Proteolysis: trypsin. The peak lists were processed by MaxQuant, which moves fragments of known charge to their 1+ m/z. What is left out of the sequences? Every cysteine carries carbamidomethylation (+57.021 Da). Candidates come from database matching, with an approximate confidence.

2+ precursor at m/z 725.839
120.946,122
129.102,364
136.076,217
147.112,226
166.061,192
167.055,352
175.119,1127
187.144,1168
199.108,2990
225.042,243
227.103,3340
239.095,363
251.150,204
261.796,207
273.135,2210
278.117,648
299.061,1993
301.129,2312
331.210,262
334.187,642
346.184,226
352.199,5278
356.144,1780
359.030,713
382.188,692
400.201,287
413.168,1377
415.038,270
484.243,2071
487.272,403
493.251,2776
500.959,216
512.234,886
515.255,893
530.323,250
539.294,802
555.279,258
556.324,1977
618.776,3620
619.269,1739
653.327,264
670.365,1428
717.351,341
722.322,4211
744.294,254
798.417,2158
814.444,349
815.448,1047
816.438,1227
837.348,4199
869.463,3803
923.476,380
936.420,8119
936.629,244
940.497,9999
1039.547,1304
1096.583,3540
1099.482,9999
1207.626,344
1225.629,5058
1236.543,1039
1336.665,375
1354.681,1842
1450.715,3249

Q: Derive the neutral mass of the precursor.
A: 1449.663 Da, found by subtracting 1.00728 from the m/z and multiplying the difference by 2.

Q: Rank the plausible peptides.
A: TIHYVDGGDFGNR
Estimated confidence: 0.99

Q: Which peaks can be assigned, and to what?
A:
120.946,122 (?)
129.102,364 (?)
136.076,217 (imm(Y))
147.112,226 (?)
166.061,192 (?)
167.055,352 (?)
175.119,1127 (y1)
187.144,1168 (a2)
199.108,2990 (?)
225.042,243 (?)
227.103,3340 (?)
239.095,363 (?)
251.150,204 (?)
261.796,207 (?)
273.135,2210 (?)
278.117,648 (?)
299.061,1993 (?)
301.129,2312 (?)
331.210,262 (?)
334.187,642 (b3-H2O)
346.184,226 (y3)
352.199,5278 (b3)
356.144,1780 (?)
359.030,713 (?)
382.188,692 (?)
400.201,287 (int HYV)
413.168,1377 (?)
415.038,270 (?)
484.243,2071 (?)
487.272,403 (?)
493.251,2776 (y4)
500.959,216 (?)
512.234,886 (?)
515.255,893 (?)
530.323,250 (?)
539.294,802 (?)
555.279,258 (?)
556.324,1977 (?)
618.776,3620 (y11++)
619.269,1739 (?)
653.327,264 (?)
670.365,1428 (?)
717.351,341 (?)
722.322,4211 (y7)
744.294,254 (?)
798.417,2158 (?)
814.444,349 (?)
815.448,1047 (?)
816.438,1227 (?)
837.348,4199 (y8)
869.463,3803 (?)
923.476,380 (?)
936.420,8119 (y9)
936.629,244 (?)
940.497,9999 (?)
1039.547,1304 (?)
1096.583,3540 (?)
1099.482,9999 (y10)
1207.626,344 (?)
1225.629,5058 (?)
1236.543,1039 (y11)
1336.665,375 (?)
1354.681,1842 (?)
1450.715,3249 (?)

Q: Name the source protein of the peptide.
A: 40S ribosomal protein S12 (SFRICE_002296, A0A2H1WRS6, Spodoptera frugiperda), residues 394 to 406; the same sequence is also encoded elsewhere (other genes: 3).